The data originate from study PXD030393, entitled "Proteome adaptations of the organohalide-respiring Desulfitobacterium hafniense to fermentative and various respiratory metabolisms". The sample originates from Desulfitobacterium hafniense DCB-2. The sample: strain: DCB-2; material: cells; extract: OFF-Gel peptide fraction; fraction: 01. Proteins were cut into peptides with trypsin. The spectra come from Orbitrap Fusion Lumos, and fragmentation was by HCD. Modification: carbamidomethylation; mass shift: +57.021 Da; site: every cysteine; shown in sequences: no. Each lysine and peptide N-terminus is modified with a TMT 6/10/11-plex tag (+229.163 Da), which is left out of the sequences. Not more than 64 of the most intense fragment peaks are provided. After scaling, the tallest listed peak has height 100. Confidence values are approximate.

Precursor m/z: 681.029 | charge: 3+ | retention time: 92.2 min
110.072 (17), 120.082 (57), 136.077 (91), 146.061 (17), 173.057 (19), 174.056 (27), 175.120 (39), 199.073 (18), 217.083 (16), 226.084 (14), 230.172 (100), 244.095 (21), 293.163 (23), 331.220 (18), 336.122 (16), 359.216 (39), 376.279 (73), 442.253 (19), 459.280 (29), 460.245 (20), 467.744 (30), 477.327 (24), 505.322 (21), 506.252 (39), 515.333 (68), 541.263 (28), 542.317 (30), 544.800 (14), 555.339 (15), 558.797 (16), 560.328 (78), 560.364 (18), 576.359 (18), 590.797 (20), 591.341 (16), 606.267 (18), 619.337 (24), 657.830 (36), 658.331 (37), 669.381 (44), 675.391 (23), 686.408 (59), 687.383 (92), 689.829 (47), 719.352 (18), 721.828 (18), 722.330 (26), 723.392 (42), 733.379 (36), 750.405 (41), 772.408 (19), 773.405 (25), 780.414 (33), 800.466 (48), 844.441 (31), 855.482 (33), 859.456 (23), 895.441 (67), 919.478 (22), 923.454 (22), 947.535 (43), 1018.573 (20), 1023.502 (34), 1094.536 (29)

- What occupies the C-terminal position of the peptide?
  Arginine, written R.

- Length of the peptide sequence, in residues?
  18 residues.

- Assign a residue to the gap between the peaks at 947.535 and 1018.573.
  Gap: 71.038 | Match: alanine (A) | Residue mass: 71.037

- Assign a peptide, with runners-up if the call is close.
  AGTTYGDQAFLGDGALVR
Assignment confidence: almost certain
Lower-ranked matches: nothing close

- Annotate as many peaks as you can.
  {"175.120": "y1+", "515.333": "y5+", "687.383": "y7+", "800.466": "y8+", "947.535": "y9+", "1018.573": "y10+", "459.280": "b3+", "560.328": "b4+", "723.392": "b5+", "780.414": "b6+", "895.441": "b7+", "1023.502": "b8+", "1094.536": "b9+", "542.317": "b4-H2O+", "244.095": "int(DGA)", "336.122": "int(YGD)", "120.082": "imm(F)", "136.077": "imm(Y)", "230.172": "whole tag"}